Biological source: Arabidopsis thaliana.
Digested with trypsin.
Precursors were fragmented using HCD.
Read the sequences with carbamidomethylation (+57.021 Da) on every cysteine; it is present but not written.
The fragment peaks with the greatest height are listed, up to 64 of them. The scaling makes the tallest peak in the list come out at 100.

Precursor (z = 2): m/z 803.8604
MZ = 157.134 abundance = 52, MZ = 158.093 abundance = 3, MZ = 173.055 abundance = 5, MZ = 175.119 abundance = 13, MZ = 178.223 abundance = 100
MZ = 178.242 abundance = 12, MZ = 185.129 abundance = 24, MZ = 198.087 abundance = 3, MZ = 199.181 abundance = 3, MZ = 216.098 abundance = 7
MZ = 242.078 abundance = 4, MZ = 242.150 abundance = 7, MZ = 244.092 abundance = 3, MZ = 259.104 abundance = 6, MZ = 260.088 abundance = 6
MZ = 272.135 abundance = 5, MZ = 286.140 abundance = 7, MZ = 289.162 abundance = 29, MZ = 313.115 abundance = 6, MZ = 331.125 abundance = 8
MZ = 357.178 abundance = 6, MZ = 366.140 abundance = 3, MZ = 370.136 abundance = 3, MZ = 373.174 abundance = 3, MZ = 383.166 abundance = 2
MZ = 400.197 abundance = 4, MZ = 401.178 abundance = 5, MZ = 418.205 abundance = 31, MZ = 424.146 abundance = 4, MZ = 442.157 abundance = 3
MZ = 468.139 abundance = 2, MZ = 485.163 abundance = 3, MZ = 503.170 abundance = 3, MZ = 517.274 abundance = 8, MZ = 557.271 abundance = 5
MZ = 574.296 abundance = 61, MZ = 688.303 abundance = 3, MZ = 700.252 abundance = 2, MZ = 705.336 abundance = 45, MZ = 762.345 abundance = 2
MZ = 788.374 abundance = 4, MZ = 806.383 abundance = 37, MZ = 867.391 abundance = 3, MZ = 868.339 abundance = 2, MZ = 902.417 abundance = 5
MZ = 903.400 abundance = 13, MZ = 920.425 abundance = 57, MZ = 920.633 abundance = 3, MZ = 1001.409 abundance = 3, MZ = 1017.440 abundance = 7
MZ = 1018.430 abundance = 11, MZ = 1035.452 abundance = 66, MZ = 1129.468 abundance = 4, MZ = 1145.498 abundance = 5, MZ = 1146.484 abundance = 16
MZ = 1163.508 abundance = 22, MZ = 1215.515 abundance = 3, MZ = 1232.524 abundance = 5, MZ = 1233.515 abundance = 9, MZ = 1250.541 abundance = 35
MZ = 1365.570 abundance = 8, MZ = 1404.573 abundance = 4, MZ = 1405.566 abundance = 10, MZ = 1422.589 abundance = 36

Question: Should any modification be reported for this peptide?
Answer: The answer is no.

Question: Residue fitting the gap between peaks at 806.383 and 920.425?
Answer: The distance between the peaks is 114.042, which fits the residue mass of asparagine (N), 114.043.

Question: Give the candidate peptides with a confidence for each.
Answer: ALGDSQDNTMGVENR (prob. 0.99)

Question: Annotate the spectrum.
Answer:
157.134: a2
158.093: y1-NH3
173.055: int GD
175.119: y1
185.129: b2
198.087: int SQ-H2O
216.098: int SQ
242.078: int GDS-H2O
242.150: b3
244.092: int QD
260.088: int GDS
272.135: y2-NH3
286.140: int LGD
289.162: y2
313.115: int DSQ-H2O
331.125: int DSQ
357.178: b4
373.174: int LGDS
400.197: y3-H2O
401.178: y3-NH3
418.205: y3
517.274: y4
557.271: y5-NH3
574.296: y5
688.303: y6-NH3
705.336: y6
788.374: y7-H2O
806.383: y7
902.417: y8-H2O
903.400: y8-NH3
920.425: y8
1017.440: y9-H2O
1018.430: y9-NH3
1035.452: y9
1145.498: y10-H2O
1146.484: y10-NH3
1163.508: y10
1232.524: y11-H2O
1233.515: y11-NH3
1250.541: y11
1365.570: y12
1404.573: y13-H2O
1405.566: y13-NH3
1422.589: y13

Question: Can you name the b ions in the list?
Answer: b2, b3 and b4.

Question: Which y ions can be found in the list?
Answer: y1, y2, y3, y4, y5, y6, y7, y8, y9, y10, y11, y12 and y13.

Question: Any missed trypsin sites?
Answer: None present.

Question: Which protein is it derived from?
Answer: Probable nucleolar protein 5-1 (NOP5-1, O04658), residues 372 to 386; the same sequence is also encoded elsewhere (other genes: 3).